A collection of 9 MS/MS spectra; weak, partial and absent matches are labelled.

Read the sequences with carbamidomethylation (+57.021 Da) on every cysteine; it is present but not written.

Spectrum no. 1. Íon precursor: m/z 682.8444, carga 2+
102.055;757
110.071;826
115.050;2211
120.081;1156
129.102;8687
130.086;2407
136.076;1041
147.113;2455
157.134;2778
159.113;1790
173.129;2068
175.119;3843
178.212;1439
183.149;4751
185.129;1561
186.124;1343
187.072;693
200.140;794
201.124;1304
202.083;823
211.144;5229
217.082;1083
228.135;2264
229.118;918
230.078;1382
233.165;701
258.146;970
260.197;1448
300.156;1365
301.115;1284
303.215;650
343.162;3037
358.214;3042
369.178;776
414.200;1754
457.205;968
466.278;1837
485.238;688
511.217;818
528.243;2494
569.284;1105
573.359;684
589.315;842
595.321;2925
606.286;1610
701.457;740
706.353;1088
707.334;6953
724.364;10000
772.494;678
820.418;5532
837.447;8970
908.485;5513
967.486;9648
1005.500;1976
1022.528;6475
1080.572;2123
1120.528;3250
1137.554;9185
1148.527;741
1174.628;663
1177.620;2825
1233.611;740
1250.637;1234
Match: (ac)-ALDNAIEEYKR as its M+1 isotope
Confidence in the match: 90%
Neutral mass: 1363.674 Da (M+1 peak); Order not shown by the fragments: none
Ion assignments: {"y1 +R": 175.119, "y2 +K": 303.215, "y3 +Y": 466.278, "y4 +E": 595.321, "y5 +E": 724.364, "y6 +I": 837.447, "y7 +A": 908.485, "y8 +N": 1022.528, "y9 +D": 1137.554, "y9(2+)": 569.284, "y10 +L": 1250.637, "y5-H2O": 706.353, "y5-NH3": 707.334, "y6-NH3": 820.418, "y8-NH3": 1005.500, "y9-NH3": 1120.528, "y10-NH3": 1233.611, "internal AI-CO": 157.134, "internal AI": 185.129, "internal LD-CO": 201.124, "internal DN-CO": 202.083, "internal LD": 229.118, "internal DN": 230.078, "internal DNA": 301.115, "internal LDN": 343.162, "internal LDNA": 414.200, "immonium E": 102.055, "immonium Y": 136.076}

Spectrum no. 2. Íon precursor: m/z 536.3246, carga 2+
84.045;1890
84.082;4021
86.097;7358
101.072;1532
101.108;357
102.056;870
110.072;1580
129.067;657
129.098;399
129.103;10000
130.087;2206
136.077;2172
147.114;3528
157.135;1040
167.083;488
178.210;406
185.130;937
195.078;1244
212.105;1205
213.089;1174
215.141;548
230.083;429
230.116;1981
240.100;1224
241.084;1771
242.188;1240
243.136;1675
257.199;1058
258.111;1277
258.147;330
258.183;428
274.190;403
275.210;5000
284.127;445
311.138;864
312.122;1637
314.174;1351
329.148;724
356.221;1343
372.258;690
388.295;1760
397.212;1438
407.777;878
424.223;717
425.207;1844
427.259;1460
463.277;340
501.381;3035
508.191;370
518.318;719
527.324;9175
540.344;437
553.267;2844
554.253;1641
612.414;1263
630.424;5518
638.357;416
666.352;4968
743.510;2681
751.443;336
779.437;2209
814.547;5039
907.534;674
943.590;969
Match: NN(deam)VKNLLKK
Confidence in the match: 70%
Other contenders: N(deam)NVKNLLKK, probability 20%
Neutral mass: 1070.635 Da
Ion assignments (first sequence): {"y1 +K": 147.114, "y2 +K": 275.210, "y3 +L": 388.295, "y4 +L": 501.381, "b3 +NN(deam)V": 329.148, "b8(2+)": 463.277, "y1-H2O": 129.103, "y1-NH3": 130.087, "y2-H2O": 257.199, "y2-NH3": 258.183, "b3-H2O": 311.138, "b3-NH3": 312.122, "precursor-H2O(2+)": 527.324, "internal LK": 242.188, "immonium K-NH3": 84.082, "immonium L/I": 86.097, "immonium K": 101.108}

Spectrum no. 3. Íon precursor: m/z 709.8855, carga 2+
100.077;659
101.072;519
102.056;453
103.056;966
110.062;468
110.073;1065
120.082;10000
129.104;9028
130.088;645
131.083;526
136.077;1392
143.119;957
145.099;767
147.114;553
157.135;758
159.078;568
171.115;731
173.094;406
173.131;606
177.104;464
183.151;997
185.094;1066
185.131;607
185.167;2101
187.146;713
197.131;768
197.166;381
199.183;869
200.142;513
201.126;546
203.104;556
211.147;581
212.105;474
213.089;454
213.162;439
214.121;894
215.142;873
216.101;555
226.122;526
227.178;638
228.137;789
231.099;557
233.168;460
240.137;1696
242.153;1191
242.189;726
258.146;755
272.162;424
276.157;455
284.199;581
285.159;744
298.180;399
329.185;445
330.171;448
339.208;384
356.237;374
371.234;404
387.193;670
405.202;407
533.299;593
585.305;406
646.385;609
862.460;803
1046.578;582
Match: no confident match
Neutral mass: 1417.756 Da

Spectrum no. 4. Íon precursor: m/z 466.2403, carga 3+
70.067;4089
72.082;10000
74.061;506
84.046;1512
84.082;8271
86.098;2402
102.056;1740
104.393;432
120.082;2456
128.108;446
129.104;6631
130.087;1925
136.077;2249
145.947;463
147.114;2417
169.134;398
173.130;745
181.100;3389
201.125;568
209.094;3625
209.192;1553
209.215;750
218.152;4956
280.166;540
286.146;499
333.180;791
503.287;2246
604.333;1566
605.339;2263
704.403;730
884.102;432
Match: no reliable match
Neutral mass: 1395.699 Da

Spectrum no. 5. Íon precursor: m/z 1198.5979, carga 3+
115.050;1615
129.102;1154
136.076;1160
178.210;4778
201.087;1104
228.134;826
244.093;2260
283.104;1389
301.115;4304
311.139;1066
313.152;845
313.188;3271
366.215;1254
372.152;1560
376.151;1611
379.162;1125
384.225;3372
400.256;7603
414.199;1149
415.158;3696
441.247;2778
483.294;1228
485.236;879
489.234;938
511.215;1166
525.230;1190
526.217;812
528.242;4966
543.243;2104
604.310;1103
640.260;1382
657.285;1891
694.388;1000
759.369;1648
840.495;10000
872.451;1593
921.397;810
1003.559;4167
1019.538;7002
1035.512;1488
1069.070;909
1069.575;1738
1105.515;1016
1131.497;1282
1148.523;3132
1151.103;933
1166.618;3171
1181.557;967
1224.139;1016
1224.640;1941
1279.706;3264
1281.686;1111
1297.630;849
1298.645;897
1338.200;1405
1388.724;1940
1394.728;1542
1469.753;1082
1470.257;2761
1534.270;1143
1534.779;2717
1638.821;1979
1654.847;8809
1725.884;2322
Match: unassigned
Neutral mass: 3592.772 Da

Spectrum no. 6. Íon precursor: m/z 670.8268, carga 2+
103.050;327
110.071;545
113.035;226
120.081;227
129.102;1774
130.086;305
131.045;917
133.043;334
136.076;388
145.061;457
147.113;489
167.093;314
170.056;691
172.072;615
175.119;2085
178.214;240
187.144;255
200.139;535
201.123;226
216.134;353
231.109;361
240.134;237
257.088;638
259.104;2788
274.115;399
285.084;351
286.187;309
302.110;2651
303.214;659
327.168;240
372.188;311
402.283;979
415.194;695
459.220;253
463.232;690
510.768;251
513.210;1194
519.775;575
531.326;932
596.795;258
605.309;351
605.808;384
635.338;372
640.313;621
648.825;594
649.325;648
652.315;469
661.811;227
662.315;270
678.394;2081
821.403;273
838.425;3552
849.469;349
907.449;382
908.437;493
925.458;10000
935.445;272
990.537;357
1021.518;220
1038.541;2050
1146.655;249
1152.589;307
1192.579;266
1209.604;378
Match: (ac)-SGNLSCFEVKR as its M+2 isotope
Confidence in the match: 65%
Other contenders: (ac)-SGN(deam)LSCFEVKR as its M+1 isotope, probability 25%
Neutral mass: 1339.639 Da (M+2 peak)
Ion assignments (first sequence): {"y1 +R": 175.119, "y2 +K": 303.214, "y3 +V": 402.283, "y4 +E": 531.326, "y5 +F": 678.394, "y6 +C": 838.425, "y7 +S": 925.458, "y7(2+)": 463.232, "y8 +L": 1038.541, "y8(2+)": 519.775, "y9 +N": 1152.589, "y10 +G": 1209.604, "y10(2+)": 605.309, "y2-NH3": 286.187, "y6-NH3": 821.403, "y7-H2O": 907.449, "y7-NH3": 908.437, "y8-NH3": 1021.518, "y8-H2O(2+)": 510.768, "y10-NH3": 1192.579, "y10-NH3(2+)": 596.795, "internal GN": 172.072, "internal LS": 201.123, "internal GNLS": 372.188, "immonium F": 120.081, "immonium C(cam)": 133.043, "y10(2+) iso1": 605.808}

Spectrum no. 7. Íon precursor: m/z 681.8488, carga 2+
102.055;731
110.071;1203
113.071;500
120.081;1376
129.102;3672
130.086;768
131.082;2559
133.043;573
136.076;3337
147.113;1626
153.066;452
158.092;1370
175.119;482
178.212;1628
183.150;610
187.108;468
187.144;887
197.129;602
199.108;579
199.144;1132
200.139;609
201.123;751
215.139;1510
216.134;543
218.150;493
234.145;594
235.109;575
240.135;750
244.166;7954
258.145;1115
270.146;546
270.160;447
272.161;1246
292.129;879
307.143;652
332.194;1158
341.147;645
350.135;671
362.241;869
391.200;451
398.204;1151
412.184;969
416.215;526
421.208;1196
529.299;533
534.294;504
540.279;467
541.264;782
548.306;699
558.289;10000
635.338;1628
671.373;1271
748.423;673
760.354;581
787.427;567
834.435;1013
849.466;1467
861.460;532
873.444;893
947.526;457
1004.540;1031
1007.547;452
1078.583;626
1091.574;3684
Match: TLGSSQWIN(deam)LN(deam)K
Confidence in the match: 60%
Other contenders: TLGSSQ(deam)WINLN(deam)K, probability 20%; TLGSSQ(deam)WIN(deam)LNK, probability 15%
Neutral mass: 1361.683 Da
Ion assignments (first sequence): {"y1 +K": 147.113, "b2 +TL": 215.139, "b3 +G": 272.161, "b7": 760.354, "b8 +I": 873.444, "y1-H2O": 129.102, "y1-NH3": 130.086, "b2-H2O": 197.129, "a2": 187.144, "a3": 244.166, "internal LGS-H2O": 240.135, "internal LGS": 258.145}

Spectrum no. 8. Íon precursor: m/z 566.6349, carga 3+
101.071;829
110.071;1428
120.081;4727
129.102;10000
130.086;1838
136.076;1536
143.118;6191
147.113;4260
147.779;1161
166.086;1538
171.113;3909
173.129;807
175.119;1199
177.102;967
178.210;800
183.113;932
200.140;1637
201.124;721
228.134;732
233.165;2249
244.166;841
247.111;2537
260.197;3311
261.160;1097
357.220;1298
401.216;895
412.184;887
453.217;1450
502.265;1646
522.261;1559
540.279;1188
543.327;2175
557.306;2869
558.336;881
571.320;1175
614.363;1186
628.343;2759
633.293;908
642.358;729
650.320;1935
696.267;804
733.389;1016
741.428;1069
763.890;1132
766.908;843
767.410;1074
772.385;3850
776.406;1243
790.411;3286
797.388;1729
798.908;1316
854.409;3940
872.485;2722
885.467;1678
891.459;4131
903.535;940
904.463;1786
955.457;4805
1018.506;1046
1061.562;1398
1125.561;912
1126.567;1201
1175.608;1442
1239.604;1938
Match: VAGTKNGITGFQM(ox)DIK as its M+2 isotope
Confidence in the match: 99%
Neutral mass: 1696.883 Da (M+2 peak); Order not shown by the fragments: T4-K5, M13-D14
Ion assignments: {"y1 +K": 147.113, "y2 +I": 260.197, "y4 +M(ox)D": 522.261, "y5 +Q": 650.320, "y6 +F": 797.388, "y7 +G": 854.409, "y8 +T": 955.457, "y10 +GI": 1125.561, "y11 +N": 1239.604, "y15(2+)": 798.908, "b2 +VA": 171.113, "b3 +G": 228.134, "b6 +TKN": 571.320, "b7 +G": 628.343, "b8 +I": 741.428, "y1-H2O": 129.102, "y1-NH3": 130.086, "y5-NH3": 633.293, "y6-CH4SO": 733.389, "y7-CH4SO": 790.411, "y8-CH4SO": 891.459, "y10-CH4SO": 1061.562, "y11-CH4SO": 1175.608, "y15-CH4SO(2+)": 766.908, "a2": 143.118, "a3": 200.140, "a6": 543.327, "internal GTKN": 401.216, "immonium Q": 101.071, "immonium F": 120.081, "y15-CH4SO(2+) iso1": 767.410, "y10 iso1": 1126.567}

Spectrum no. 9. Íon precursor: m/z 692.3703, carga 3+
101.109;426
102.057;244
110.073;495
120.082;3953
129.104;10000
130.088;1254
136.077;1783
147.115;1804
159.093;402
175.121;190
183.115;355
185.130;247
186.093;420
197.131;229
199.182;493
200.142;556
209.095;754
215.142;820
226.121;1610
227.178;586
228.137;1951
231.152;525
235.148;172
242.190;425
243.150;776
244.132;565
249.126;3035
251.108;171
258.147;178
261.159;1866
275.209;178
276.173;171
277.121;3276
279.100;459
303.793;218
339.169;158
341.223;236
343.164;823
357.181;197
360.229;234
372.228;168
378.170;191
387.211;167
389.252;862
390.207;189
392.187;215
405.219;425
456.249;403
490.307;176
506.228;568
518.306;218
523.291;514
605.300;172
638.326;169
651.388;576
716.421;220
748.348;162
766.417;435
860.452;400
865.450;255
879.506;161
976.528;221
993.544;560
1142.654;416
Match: no confident match
Neutral mass: 2074.089 Da

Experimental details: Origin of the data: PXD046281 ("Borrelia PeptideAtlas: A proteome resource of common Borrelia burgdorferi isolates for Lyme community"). The sample was sourced from Borreliella burgdorferi.